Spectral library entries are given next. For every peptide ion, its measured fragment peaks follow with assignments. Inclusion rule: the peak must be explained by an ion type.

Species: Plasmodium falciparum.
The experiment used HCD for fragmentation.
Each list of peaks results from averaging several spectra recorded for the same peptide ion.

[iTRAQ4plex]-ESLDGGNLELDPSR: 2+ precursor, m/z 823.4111
145.108 0.09 = intact tag
175.119 0.15 = y1
185.092 0.02 = PS internal
245.125 0.02 = y2-NH3
246.157 0.11 = a1
274.152 0.11 = b1
341.194 0.06 = y3-H2O
342.178 0.09 = y3-NH3
359.204 1.00 = y3
361.185 0.09 = b2
446.274 0.06 = a3
456.258 0.02 = b3-H2O
457.205 0.02 = y4-NH3
474.232 0.03 = y4
474.270 0.07 = b3
587.318 0.04 = y5
589.296 0.26 = b4
646.318 0.03 = b5
703.341 0.03 = b6
716.359 0.03 = y6
814.412 0.03 = p-H2O^2
817.383 0.09 = b7
829.445 0.02 = y7
930.468 0.04 = b8
1000.509 0.02 = y9
1057.530 0.18 = y10
1059.515 0.06 = b9
1270.604 0.02 = b11-NH3
1285.638 0.03 = y12
1287.621 0.08 = b11
1372.673 0.07 = y13
Confidence in the match: 0.99

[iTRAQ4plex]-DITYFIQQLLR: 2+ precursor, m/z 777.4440
136.076 0.25 = imm Y
145.108 0.08 = intact tag
175.119 0.33 = y1
215.139 0.08 = IT internal
242.150 0.07 = IQ internal
260.137 1.00 = b1
271.177 0.06 = y2-NH3
288.204 0.07 = y2
345.226 0.19 = a2
373.221 0.32 = b2
401.288 0.07 = y3
456.258 0.40 = b3-H2O
474.269 0.27 = b3
529.347 0.10 = y4
609.337 0.09 = a4
619.319 0.15 = b4-H2O
637.333 0.22 = b4
657.405 0.23 = y5
768.939 0.06 = p-NH3^2
770.490 0.34 = y6
784.402 0.24 = b5
897.486 0.10 = b6
917.558 0.67 = y7
1080.622 0.56 = y8
1181.669 0.58 = y9
1294.753 0.27 = y10
Confidence in the match: 0.99

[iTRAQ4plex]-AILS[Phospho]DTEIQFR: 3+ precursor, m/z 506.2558
102.055 0.28 = imm E
158.092 0.15 = y1-NH3
175.119 0.35 = y1
188.150 0.06 = a1
216.146 0.29 = b1
242.150 0.08 = IQ internal
301.235 0.09 = a2
305.162 0.15 = y2-NH3
322.188 0.40 = y2
329.232 0.48 = b2
414.319 0.06 = a3
432.235 0.08 = y3-H2O
433.220 0.23 = y3-NH3
442.315 0.22 = b3
450.247 0.87 = y3
511.337 0.09 = b4-H3PO4
563.331 1.00 = y4
626.366 0.48 = b5-H3PO4
674.361 0.15 = y5-H2O
692.375 0.36 = y5
727.411 0.11 = b6-H3PO4
793.422 0.06 = y6
856.454 0.20 = b7-H3PO4
Confidence in the match: 0.98

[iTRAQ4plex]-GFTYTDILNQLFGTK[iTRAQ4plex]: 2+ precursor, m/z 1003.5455
136.076 0.39 = imm Y
145.108 0.20 = intact tag
202.130 0.18 = b1
227.175 0.09 = IL internal
291.214 0.86 = y1
321.205 0.16 = a2
349.199 0.11 = b2
392.263 0.41 = y2
422.254 0.14 = a3
432.236 0.68 = b3-H2O
449.284 0.89 = y3
585.314 0.26 = a4
595.298 0.17 = b4-H2O
596.352 1.00 = y4
613.311 0.24 = b4
696.346 0.18 = b5-H2O
709.437 0.43 = y5
811.375 0.10 = b6-H2O
820.467 0.11 = y6-NH3
829.385 0.92 = b6
837.493 0.12 = y6
942.468 0.27 = b7
951.540 0.20 = y7
1064.620 0.14 = y8
Confidence in the match: 0.99

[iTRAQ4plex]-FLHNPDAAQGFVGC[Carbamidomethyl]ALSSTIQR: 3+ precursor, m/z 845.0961
110.072 0.23 = imm H
145.108 0.18 = intact tag
175.119 0.29 = y1
213.087 0.14 = PD internal
284.125 0.15 = PDA internal
286.153 0.13 = y2-NH3
289.098 0.12 = GC[Carbamidomethyl]A internal
292.179 0.11 = b1
303.179 0.11 = y2
328.686 0.34 = b4^2
405.262 0.18 = b2
434.727 0.94 = b6^2
470.245 0.83 = b7^2
505.764 0.40 = b8^2
514.328 0.21 = a3
517.311 0.12 = y4
542.323 0.35 = b3
569.794 0.41 = b9^2
589.792 0.14 = b10-NH3^2
598.303 1.00 = b10^2
604.343 0.25 = y5
628.371 0.11 = a4
656.367 0.93 = b4
671.839 0.13 = b11^2
691.375 0.68 = y6
804.460 0.44 = y7
868.446 0.18 = b6
875.498 0.36 = y8
939.486 0.19 = b7
1010.521 0.22 = b8
1035.528 0.22 = y9
1092.549 0.98 = y10
1191.617 0.30 = y11
1195.603 0.14 = b10
1395.709 0.15 = y13
Confidence in the match: 0.99